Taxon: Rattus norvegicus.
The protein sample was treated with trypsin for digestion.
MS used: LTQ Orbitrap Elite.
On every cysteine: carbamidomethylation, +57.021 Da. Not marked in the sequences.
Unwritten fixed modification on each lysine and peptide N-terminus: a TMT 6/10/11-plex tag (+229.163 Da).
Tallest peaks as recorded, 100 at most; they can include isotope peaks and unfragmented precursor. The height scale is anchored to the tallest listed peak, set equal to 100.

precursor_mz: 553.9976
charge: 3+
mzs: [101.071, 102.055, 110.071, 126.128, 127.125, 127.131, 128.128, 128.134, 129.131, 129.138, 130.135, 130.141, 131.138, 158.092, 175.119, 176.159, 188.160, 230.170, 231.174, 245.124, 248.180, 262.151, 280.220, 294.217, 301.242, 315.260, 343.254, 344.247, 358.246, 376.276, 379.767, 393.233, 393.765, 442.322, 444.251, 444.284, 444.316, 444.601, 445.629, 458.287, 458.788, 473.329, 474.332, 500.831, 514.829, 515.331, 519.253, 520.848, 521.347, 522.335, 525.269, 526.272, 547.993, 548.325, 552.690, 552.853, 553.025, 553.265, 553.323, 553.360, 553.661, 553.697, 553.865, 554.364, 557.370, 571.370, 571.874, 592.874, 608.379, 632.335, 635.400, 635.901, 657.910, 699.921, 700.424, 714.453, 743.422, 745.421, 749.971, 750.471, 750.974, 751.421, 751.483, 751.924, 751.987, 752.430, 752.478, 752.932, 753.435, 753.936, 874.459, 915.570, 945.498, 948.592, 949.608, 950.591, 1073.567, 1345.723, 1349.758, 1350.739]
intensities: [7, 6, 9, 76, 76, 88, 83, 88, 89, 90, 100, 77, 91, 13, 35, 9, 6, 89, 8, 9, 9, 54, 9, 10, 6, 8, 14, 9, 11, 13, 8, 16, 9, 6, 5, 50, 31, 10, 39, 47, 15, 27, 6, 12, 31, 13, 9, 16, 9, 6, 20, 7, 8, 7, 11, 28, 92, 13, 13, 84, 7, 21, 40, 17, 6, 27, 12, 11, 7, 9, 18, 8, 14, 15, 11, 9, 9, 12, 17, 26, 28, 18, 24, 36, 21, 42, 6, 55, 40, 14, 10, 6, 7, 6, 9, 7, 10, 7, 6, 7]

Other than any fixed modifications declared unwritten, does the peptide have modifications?
The answer is no.

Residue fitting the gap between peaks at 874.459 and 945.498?
Observed difference: 71.039. Matching residue: alanine (A). Residue mass: 71.037.

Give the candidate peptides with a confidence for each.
{"KQAEILQESR": "high, 99%"}

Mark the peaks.
Q immonium (101.07) | E immonium (102.06) | reporter (126.13) | reporter (127.13) | reporter (127.13) | reporter (128.13) | reporter (128.13) | reporter (129.13) | reporter (129.14) | reporter (130.14) | reporter (130.14) | reporter (131.14) | y1-NH3 (158.09) | y1 (175.12) | cleaved tag (230.17) | cleaved tag isotope (231.17) | y2-NH3 (245.12) | y2 (262.15) | b1²⁺ (294.22) | b2²⁺ (358.25) | b3²⁺ (393.77) | b4²⁺ (458.29) | b4²⁺ isotope (458.79) | b5²⁺ (514.83) | b5²⁺ isotope (515.33) | y4 (519.25) | parent-H2O³⁺ (547.99) | parent-H2O³⁺ isotope (548.33) | b6²⁺ (571.37) | b6²⁺ isotope (571.87) | y5 (632.34) | b7²⁺ (635.40) | b7²⁺ isotope (635.90) | b8²⁺ (699.92) | b8²⁺ isotope (700.42) | y6 (745.42) | y7 (874.46) | b4 (915.57) | y8 (945.50) | y9 (1073.57)

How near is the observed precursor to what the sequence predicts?
Theoretical m/z = 553.9980, thus error = -0.7 ppm.

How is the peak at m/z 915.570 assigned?
m/z 915.570 corresponds to b4, i.e. the first 4 residues (KQAE), charge 1+.